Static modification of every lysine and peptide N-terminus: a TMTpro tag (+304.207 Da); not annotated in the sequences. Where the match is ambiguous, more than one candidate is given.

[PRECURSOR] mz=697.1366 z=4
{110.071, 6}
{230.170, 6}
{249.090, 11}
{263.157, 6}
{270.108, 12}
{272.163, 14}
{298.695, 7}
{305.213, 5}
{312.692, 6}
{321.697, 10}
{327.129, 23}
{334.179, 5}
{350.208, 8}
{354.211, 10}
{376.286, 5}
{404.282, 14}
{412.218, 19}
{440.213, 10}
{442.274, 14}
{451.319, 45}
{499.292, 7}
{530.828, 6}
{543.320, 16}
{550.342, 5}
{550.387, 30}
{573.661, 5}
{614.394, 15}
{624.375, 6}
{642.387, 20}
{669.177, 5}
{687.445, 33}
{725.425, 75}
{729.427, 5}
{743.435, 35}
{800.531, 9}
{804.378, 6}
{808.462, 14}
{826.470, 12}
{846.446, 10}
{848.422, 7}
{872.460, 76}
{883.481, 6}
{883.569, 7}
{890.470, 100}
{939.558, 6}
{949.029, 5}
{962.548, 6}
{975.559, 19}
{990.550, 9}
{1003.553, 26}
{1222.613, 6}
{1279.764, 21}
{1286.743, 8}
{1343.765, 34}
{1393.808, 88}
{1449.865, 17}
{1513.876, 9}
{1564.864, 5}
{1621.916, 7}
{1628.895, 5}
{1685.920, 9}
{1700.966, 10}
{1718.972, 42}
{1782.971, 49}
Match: HTVTM[Oxidation]IPGDGIGPELM[Oxidation]LHVK - confident
Mods: oxidation on M5 and oxidation on M16
Chemical formula: C111[13C]14H207N27[15N]4O35S2
Error: +0.3 ppm
Share of listed intensity explained: 76%
Bonds covered: 16 of 19
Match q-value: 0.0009
Organism: Mus musculus
Annotated peaks: y1 451.32, y2 550.39, y3 687.45, y4 800.53, y6++ 530.83, y8 1286.74, y9 1343.77, y11 1513.88, y12 1628.90, y13 1685.92, y14 1782.97, b1 442.27, b2 543.32, b2++ 272.16, b3 642.39, b3++ 321.70, b4 743.44, b5 890.47, b6 1003.55, y5-CH4SO 883.57, y9-CH4SO 1279.76, y11-CH4SO 1449.87, y13-CH4SO 1621.92, y14-CH4SO 1718.97, y14-NH3++ 883.48, b2-H2O++ 263.16, b3-H2O 624.38, b3-H2O++ 312.69, b4-H2O 725.43, b5-CH4SO 826.47, b5-H2O 872.46, b6-CH4SO 939.56, a3 614.39, a6 975.56, int. TM[Oxidation] 249.09, int. PGD 270.11, int. PGDG 327.13, int. PGDGI 440.21, Imm-H 110.07, intact tag 305.21

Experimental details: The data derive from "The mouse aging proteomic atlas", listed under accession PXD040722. In terms of species, the sample is from Mus musculus. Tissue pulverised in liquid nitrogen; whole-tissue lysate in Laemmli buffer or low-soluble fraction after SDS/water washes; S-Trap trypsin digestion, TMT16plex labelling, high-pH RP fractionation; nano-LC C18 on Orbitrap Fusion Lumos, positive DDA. Sample details: strain: C57BL/6J; genotype: wild type; mixed in run: ages 6, 15, 24 and 30 months. The sample was digested using trypsin. The data come from Orbitrap Fusion Lumos.